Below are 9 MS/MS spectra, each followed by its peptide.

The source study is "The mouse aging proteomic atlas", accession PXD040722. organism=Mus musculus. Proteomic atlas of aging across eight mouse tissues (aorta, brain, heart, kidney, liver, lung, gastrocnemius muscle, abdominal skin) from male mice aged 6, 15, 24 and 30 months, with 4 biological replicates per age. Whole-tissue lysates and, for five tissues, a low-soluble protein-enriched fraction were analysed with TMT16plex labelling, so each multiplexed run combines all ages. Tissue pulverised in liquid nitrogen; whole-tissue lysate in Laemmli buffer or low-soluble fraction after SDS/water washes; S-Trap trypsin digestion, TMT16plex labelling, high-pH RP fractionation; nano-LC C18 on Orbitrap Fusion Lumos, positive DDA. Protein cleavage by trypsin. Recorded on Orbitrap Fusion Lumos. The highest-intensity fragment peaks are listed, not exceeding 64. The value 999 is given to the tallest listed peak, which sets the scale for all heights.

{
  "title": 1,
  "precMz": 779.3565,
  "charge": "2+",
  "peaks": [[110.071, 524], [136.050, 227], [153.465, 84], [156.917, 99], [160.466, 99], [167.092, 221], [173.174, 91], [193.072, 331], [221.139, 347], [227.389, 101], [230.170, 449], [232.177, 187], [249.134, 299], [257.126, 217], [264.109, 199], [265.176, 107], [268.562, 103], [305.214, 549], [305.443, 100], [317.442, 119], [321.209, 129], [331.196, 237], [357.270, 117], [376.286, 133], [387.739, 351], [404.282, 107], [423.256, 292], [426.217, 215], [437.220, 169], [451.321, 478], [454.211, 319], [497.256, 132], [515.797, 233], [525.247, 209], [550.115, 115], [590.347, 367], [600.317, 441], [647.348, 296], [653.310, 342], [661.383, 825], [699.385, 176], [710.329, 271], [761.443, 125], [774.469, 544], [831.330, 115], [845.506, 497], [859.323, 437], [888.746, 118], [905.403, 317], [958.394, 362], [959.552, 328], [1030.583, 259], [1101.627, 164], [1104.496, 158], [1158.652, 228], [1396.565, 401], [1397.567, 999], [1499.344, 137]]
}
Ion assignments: 451.321: y1; 600.317: y2; 699.385: y3; 905.403: y5; 1104.496: y7; 454.211: b1; 525.247: b2; 653.310: b3; 710.329: b4; 859.323: b5; 958.394: b6; 426.217: a1; 497.256: a2; 831.330: a5; 257.126: int(AQG); 305.214: cleaved tag
Top candidate: [+304.2071]-C[+45.9877]AQGC[+45.9877]VC[+45.9877]K[+304.2071] [90%]
Protein: Metallothionein-1 (Mt1, P02802)

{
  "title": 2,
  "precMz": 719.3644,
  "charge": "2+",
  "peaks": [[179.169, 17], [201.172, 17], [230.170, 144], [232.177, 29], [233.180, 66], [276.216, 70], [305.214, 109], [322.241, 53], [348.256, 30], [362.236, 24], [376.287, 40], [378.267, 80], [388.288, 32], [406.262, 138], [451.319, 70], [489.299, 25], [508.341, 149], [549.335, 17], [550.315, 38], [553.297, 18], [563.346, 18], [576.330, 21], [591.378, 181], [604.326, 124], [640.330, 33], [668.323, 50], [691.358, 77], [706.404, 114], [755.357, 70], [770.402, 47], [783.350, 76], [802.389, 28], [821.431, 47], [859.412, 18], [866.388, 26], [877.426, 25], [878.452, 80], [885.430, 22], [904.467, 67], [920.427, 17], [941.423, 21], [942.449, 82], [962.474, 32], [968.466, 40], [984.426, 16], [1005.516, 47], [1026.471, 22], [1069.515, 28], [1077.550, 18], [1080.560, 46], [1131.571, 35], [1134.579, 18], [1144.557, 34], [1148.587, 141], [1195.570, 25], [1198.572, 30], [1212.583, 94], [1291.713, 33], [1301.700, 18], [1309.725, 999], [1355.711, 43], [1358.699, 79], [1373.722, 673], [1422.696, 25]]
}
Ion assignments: 451.319: y1; 508.341: y2; 770.402: y4; 885.430: y5; 406.262: b1; 553.297: b2; 668.323: b3; 783.350: b4; 591.378: y3-CH4SO; 706.404: y4-CH4SO; 821.431: y5-CH4SO; 968.466: y6-CH4SO; 489.299: b2-CH4SO; 604.326: b3-CH4SO; 866.388: b5-CH4SO; 378.267: a1; 640.330: a3; 755.357: a4; 305.214: cleaved tag
Top candidate: [TMTpro]-TM[Oxidation]DDM[Oxidation]GK[TMTpro] [90%]
Chemical formula: C46[13C]14H102N10[15N]4O21S2 | Share of listed intensity explained: 29% | Protein: Amine oxidase [flavin-containing] A (Maoa, Q64133)

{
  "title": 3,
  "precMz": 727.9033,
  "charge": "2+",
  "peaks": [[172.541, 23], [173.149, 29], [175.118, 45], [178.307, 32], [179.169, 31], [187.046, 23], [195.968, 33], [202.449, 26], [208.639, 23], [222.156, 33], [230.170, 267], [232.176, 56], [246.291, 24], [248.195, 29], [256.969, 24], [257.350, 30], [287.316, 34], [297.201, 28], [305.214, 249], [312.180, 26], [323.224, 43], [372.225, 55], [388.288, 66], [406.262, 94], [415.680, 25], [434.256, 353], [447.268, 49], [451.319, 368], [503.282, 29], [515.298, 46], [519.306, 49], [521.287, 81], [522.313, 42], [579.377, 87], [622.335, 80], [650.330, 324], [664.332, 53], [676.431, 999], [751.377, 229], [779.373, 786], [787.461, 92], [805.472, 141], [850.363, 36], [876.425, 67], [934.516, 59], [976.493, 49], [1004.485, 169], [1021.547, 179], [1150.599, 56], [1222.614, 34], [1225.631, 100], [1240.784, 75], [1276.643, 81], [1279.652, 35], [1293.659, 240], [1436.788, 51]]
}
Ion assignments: 451.319: y1; 579.377: y2; 676.431: y3; 805.472: y4; 934.516: y5; 1021.547: y6; 434.256: b1; 521.287: b2; 650.330: b3; 779.373: b4; 876.425: b5; 1004.485: b6; 787.461: y4-H2O; 503.282: b2-H2O; 406.262: a1; 622.335: a3; 751.377: a4; 976.493: a6; 305.214: cleaved tag
Top candidate: [TMTpro]-ESEEPQK[TMTpro] [99%]
Chemical formula: C50[13C]14H105N11[15N]4O22 | Share of listed intensity explained: 69% | Protein: Solute carrier organic anion transporter family member 4C1 (Slco4c1, Q8BGD4)

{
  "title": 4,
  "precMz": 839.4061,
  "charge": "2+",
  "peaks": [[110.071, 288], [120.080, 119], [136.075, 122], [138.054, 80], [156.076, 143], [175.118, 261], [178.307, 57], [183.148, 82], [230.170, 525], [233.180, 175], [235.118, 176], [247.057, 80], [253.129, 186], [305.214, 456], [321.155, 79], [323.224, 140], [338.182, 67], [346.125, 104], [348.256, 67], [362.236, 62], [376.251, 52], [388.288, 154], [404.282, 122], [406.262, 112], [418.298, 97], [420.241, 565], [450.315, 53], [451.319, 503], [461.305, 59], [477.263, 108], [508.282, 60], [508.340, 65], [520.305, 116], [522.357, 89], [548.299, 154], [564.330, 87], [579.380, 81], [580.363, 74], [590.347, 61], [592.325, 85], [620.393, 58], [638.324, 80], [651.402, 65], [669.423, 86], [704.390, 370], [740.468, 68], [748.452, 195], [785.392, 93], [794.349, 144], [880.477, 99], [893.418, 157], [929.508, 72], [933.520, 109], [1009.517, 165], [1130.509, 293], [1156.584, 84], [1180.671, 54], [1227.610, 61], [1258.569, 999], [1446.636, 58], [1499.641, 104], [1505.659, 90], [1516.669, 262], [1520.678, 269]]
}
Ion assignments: 175.118: y1; 338.182: y2; 638.324: y6; 785.392: y7; 1130.509: y10; 1258.569: y12; 420.241: b1; 477.263: b2; 548.299: b3; 794.349: b5; 893.418: b6; 321.155: y2-NH3; 520.305: a3; 346.125: int(PC[+45.9877]V); 120.080: Imm-F; 136.075: Imm-Y; 305.214: cleaved tag
Top candidate: [+304.2071]-DGAPC[+45.9877]VFGGSVYR [90%]
Protein: CCN family member 2 (Ccn2, P29268)

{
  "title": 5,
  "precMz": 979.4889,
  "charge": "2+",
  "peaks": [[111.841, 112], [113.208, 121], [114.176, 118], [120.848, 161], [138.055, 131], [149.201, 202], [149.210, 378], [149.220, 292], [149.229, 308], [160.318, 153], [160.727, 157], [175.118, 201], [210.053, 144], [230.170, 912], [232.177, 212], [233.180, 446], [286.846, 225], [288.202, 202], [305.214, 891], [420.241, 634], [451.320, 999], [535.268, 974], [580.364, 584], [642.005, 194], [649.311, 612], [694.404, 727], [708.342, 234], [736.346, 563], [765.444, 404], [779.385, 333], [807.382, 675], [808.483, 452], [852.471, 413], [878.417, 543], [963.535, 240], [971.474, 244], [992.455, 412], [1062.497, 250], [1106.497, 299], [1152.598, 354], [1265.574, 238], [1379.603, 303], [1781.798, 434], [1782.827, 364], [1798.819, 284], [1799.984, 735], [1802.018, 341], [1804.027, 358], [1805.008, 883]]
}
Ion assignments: 451.320: y1; 580.364: y2; 694.404: y3; 765.444: y4; 852.471: y5; 420.241: b1; 535.268: b2; 649.311: b3; 736.346: b4; 807.382: b5; 878.417: b6; 992.455: b7; 1106.497: b8; 779.385: a5; 305.214: cleaved tag
Top candidate: [TMTpro]-DDNSAANNSANEK[TMTpro] [99%]
Chemical formula: C66[13C]14H130N20[15N]4O32 | Share of listed intensity explained: 47% | Protein: Eukaryotic translation initiation factor 4 gamma 2 (Eif4g2, Q62448)

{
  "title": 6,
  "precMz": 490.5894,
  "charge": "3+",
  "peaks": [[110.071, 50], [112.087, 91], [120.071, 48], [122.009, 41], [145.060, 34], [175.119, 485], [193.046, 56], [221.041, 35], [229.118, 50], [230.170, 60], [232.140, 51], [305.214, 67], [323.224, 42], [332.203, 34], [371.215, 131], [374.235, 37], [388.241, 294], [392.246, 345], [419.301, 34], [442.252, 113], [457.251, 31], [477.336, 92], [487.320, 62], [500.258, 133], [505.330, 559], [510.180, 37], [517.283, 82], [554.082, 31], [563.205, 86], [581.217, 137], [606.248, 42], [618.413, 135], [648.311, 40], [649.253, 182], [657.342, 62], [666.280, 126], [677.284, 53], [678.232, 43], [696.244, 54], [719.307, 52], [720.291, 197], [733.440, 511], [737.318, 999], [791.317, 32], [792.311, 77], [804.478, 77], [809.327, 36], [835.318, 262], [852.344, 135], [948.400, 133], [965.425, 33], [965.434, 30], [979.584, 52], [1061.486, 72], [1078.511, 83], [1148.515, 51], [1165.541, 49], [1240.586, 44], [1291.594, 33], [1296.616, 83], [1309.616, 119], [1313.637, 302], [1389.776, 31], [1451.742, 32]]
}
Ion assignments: 175.119: y1; 388.241: y3; 517.283: y4; 666.280: y5; 737.318: y6; 852.344: y7; 965.425: y8; 1078.511: y9; 392.246: b1; 505.330: b2; 618.413: b3; 733.440: b4; 804.478: b5; 371.215: y3-NH3; 500.258: y4-NH3; 649.253: y5-NH3; 719.307: y6-H2O; 720.291: y6-NH3; 835.318: y7-NH3; 948.400: y8-NH3; 1061.486: y9-NH3; 487.320: b2-H2O; 477.336: a2; 193.046: int(AC[+45.9877]-CO); 221.041: int(AC[+45.9877]); 229.118: int(LD); 112.087: Imm-R-NH3; 305.214: cleaved tag
Top candidate: [+304.2071]-SLLDAC[+45.9877]EGRR [90%]
Protein: Spectrin beta chain, non-erythrocytic 1 (Sptbn1, Q62261)

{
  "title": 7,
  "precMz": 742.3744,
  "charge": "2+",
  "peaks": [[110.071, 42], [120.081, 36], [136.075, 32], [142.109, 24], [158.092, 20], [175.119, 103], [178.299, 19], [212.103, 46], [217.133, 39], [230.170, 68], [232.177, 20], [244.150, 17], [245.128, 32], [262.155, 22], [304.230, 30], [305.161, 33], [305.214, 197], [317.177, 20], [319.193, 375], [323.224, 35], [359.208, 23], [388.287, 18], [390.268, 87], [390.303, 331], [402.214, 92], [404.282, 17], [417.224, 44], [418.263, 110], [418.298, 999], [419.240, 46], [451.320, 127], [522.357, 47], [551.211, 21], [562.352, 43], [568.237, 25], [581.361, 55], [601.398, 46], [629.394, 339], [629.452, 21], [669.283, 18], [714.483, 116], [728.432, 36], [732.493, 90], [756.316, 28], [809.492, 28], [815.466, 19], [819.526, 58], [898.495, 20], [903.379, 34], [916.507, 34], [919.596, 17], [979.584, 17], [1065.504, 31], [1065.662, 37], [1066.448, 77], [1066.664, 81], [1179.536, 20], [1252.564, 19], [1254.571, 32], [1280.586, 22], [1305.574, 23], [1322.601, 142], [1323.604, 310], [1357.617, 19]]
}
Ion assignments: 175.119: y1; 419.240: y3; 568.237: y4; 669.283: y5; 756.316: y6; 903.379: y7; 1066.448: y8; 418.298: b1; 581.361: b2; 728.432: b3; 815.466: b4; 916.507: b5; 1065.504: b6; 158.092: y1-NH3; 305.161: y2-NH3; 402.214: y3-NH3; 551.211: y4-NH3; 898.495: b5-H2O; 390.303: a1; 217.133: int(PF-CO); 245.128: int(PF); 120.081: Imm-F; 136.075: Imm-Y; 305.214: cleaved tag
Top candidate: [+304.2071]-LYFSTC[+45.9877]PFR [90%]
Protein: Nuclear pore complex protein Nup155 (Nup155, Q99P88)

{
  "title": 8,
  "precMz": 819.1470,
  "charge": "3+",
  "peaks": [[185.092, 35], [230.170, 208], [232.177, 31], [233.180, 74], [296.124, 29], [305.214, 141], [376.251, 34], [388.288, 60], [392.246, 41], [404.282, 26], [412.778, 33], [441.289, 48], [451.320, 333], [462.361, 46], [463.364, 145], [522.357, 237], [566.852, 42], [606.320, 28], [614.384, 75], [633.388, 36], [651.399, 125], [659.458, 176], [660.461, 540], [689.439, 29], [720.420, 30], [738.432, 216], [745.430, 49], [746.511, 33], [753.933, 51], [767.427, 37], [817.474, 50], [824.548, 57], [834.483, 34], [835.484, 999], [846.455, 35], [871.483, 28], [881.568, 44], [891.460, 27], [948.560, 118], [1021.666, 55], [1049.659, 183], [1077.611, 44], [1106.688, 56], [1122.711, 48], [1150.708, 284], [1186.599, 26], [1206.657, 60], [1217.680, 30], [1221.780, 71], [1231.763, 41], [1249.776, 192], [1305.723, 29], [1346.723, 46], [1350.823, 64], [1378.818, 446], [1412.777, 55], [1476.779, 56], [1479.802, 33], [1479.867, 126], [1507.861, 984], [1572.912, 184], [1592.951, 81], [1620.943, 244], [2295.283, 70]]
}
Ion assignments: 451.320: y1; 522.357: y2; 651.399: y3; 738.432: y4; 835.484: y5; 948.560: y6; 1077.611: y7; 1206.657: y8; 1305.723: y9; 392.246: b1; 824.548: b2; 412.778: b2²⁺; 881.568: b3; 441.289: b3²⁺; 1049.659: b5; 1150.708: b6; 1249.776: b7; 1378.818: b8; 1507.861: b9; 1620.943: b10; 633.388: y3-H2O; 720.420: y4-H2O; 817.474: y5-H2O; 566.852: b6-H2O²⁺; 1231.763: b7-H2O; 745.430: b9-H2O²⁺; 1021.666: a5; 1122.711: a6; 1221.780: a7; 1350.823: a8; 1479.867: a9; 1592.951: a10; 185.092: int(PS); 305.214: cleaved tag
Top candidate: [TMTpro]-SK[TMTpro]GPATVEELPSEAK[TMTpro] [99%]
Chemical formula: C90[13C]21H186N20[15N]6O34 | Share of listed intensity explained: 71% | Protein: PDZ domain-containing protein GIPC2 (Gipc2, Q9Z2H7)

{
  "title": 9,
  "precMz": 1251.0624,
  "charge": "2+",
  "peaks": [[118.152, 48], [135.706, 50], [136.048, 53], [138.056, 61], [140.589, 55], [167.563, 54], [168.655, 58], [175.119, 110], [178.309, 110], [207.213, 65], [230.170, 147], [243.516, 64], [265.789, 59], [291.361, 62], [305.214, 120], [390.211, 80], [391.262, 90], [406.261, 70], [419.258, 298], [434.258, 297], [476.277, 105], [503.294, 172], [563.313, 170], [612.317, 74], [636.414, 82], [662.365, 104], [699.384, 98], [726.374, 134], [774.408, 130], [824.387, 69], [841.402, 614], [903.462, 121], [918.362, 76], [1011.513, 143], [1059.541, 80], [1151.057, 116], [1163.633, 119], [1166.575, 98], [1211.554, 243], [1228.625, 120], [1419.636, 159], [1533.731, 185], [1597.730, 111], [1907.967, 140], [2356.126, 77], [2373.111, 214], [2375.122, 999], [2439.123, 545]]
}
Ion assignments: 175.119: y1; 390.211: y3; 503.294: y4; 419.258: b1; 476.277: b2; 563.313: b3; 726.374: b4; 841.402: b5; 1011.513: b7; 774.408: y7-CH4SO; 1059.541: y10-CH4SO; 391.262: a1; 305.214: cleaved tag
Top candidate: [+304.2071]-NGSYDIGM[+15.9949]AC[+45.9877]GVESM[+15.9949]TLSQR [90%]
Protein: 3-ketoacyl-CoA thiolase B, peroxisomal (Acaa1b, Q8VCH0)